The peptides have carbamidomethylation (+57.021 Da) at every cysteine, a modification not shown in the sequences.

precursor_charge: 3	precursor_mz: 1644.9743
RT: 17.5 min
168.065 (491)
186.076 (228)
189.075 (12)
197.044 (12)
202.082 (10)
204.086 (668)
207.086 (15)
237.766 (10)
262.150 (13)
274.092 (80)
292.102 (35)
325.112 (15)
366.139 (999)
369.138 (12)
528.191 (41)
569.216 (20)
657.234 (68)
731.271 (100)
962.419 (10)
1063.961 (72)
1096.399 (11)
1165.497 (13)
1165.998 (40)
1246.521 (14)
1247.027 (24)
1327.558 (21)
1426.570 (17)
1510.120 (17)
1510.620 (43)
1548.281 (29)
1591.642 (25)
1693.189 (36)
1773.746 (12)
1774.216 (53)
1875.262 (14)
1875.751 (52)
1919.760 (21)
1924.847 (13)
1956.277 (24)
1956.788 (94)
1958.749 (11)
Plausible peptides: unassigned

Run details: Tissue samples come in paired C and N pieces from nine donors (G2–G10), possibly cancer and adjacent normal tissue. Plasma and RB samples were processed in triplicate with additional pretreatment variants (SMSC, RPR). Protein cleavage by trypsin. Ions fragmented via HCD.